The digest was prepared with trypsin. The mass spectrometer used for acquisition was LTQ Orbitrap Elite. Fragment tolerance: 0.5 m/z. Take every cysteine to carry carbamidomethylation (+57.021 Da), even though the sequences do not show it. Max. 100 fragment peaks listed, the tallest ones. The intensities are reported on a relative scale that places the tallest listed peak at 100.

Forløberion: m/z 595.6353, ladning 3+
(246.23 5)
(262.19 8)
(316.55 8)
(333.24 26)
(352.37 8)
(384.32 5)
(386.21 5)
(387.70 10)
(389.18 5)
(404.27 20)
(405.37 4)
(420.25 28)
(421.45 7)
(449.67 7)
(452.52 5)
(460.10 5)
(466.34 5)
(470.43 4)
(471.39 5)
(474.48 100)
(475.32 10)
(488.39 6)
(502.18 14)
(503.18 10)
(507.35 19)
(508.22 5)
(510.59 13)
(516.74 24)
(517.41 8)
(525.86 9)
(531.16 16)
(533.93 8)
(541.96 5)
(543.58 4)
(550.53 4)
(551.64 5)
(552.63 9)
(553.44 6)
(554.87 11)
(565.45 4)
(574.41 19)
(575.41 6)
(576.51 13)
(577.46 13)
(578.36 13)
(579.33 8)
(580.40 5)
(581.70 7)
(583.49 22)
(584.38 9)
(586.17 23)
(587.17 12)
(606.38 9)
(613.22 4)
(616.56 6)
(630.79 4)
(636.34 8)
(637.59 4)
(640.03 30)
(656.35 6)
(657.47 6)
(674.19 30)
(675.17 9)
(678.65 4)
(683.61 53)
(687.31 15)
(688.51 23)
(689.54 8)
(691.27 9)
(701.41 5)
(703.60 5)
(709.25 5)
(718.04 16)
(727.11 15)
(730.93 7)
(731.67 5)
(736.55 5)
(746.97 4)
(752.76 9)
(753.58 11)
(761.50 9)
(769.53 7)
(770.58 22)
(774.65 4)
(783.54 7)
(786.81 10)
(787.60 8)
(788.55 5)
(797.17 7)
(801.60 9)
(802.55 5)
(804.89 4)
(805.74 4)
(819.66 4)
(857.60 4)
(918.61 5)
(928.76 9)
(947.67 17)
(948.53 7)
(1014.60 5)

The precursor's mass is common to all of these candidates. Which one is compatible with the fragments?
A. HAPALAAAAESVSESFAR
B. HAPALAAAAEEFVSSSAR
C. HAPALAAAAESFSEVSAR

Option: B; peptide: HAPALAAAAEEFVSSSAR. Number of matched b and y ions: 13 for A, 22 for B and 15 for C.

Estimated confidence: 0.99
Peak assignments:
m/z 683.61: b14²⁺
m/z 420.25: y4
m/z 333.24: y3
m/z 516.74: b11²⁺
m/z 770.58: b16²⁺
m/z 507.35: y5
m/z 718.04: b15-H2O²⁺
m/z 727.11: b15²⁺
m/z 753.58: y7
m/z 387.70: b9²⁺
m/z 606.38: y6
m/z 352.37: b8²⁺
m/z 421.45: y4 iso1
m/z 508.22: y5 iso1
m/z 541.96: y10²⁺
m/z 246.23: y2